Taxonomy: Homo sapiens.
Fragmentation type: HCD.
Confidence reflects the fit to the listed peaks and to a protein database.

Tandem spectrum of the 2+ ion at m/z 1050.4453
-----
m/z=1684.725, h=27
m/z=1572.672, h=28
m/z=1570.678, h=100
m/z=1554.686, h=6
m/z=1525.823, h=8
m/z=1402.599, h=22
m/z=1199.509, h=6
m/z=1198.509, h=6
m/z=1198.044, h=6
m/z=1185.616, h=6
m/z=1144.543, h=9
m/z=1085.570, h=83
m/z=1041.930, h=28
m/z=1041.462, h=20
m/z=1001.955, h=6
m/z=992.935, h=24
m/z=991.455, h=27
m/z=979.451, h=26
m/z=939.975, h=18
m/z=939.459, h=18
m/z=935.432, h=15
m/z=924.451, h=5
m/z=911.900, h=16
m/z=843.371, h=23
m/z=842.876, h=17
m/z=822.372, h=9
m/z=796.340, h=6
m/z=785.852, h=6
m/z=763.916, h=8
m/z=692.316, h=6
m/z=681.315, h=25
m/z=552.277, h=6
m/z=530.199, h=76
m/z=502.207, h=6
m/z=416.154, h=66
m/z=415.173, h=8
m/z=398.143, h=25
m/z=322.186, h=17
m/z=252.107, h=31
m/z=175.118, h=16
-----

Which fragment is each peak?
1570.678 = y13; 530.199 = b4; 416.154 = b3; 252.107 = int HN; 1041.930 = prec-NH3++; 1684.725 = y14; 398.143 = b3-H2O; 681.315 = y5; 992.935 = y16++; 843.371 = y14++ M+1; 1402.599 = y11; 322.186 = y2; 842.876 = y14++; 175.118 = y1; 415.173 = int YHN; 552.277 = y4; 1199.509 = y9 M+1; 796.340 = y6; 1198.509 = y9; 785.852 = y13++; 924.451 = y7

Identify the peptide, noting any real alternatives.
DYHNPAGFNC(+57.02)KDETEFR (near certain)

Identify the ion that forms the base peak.
The ion y13 gives the peak at m/z 1570.678; it corresponds to the last 13 residues (PAGFNCKDETEFR), charge 1+.

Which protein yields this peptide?
RNA transcription, translation and transport factor protein (RTRAF, Q9Y224), residues 10 to 26.

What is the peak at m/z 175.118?
m/z 175.118 corresponds to y1, i.e. the last residue (R), charge 1+.

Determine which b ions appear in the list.
b3 and b4.